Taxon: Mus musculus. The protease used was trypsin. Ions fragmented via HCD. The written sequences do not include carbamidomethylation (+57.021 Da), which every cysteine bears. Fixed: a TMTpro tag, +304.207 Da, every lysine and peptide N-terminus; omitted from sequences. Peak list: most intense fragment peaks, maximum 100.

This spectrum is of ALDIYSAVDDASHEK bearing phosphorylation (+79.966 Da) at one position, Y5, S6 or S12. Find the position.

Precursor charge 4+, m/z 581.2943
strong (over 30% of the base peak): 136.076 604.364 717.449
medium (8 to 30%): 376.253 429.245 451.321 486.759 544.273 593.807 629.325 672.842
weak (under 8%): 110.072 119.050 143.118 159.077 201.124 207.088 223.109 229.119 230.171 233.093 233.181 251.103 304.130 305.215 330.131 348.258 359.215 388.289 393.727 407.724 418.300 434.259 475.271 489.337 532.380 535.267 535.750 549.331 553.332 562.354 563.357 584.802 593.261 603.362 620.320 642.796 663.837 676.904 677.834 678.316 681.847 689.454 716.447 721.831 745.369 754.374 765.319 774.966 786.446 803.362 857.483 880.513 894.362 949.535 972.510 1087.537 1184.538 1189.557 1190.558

With the modification at S12, the peptide reads ALDIYSAVDDAS(ph)HEK. y7²⁺ at 593.261, y8²⁺ at 642.796 and y9²⁺ at 678.316: consistent with S12, not with S6. What is seen for y7²⁺ at 593.261, y8²⁺ at 642.796 and y10²⁺ at 721.831 fits S12 and does not fit Y5.

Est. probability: 99%
Fragment ions: 110.072 -> imm. H, 136.076 -> imm. Y, 159.077 -> int. SA, 201.124 -> int. LD-CO, 223.109 -> int. YS-CO, 229.119 -> int. LD, 233.093 -> int. YS-H2O, 251.103 -> int. YS, 305.215 -> whole tag, 330.131 -> int. VDD, 348.258 -> a1, 359.215 -> y3²⁺, 376.253 -> b1, 393.727 -> y4-H3PO4²⁺, 429.245 -> y5-H3PO4²⁺, 451.321 -> y1, 486.759 -> y6-H3PO4²⁺, 489.337 -> b2, 535.750 -> y6²⁺, 544.273 -> y7-H3PO4²⁺, 562.354 -> y2-H2O, 593.261 -> y7²⁺, 593.807 -> y8-H3PO4²⁺, 604.364 -> b3, 629.325 -> y9-H3PO4²⁺, 642.796 -> y8²⁺, 672.842 -> y10-H3PO4²⁺, 678.316 -> y9²⁺, 689.454 -> a4, 717.449 -> b4, 721.831 -> y10²⁺, 754.374 -> y11-H3PO4²⁺, 786.446 -> y4-H3PO4, 803.362 -> y11²⁺, 857.483 -> y5-H3PO4, 880.513 -> b5, 949.535 -> b6-H2O, 972.510 -> y6-H3PO4, 1087.537 -> y7-H3PO4